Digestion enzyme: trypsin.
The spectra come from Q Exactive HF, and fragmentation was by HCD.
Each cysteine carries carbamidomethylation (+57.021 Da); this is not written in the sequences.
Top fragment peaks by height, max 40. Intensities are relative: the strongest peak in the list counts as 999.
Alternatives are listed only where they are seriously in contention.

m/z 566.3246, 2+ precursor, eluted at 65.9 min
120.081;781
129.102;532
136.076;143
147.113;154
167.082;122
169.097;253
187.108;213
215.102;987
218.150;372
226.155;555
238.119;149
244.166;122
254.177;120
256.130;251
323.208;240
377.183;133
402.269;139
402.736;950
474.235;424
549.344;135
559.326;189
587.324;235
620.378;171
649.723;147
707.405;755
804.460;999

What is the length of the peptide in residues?
11 residues in total.

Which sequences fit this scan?
VDLPSAFALAK - almost certain, 99%

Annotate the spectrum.
immonium F	120.081
y1-H2O	129.102
y1	147.113
a2	187.108
b2	215.102
y2	218.150
int. PSA-H2O	238.119
int. PSA	256.130
int. SAFA	377.183
y4	402.269
y8^2	402.736
int. PSAFA	474.235
y5	549.344
y6	620.378
y7	707.405
y8	804.460

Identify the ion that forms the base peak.
At m/z 804.460: y8, corresponding to the last 8 residues (PSAFALAK), charge 1+.

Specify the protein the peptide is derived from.
Expressed protein (At2g44640, O80503), residues 356 to 366 (shared; other genes: 1).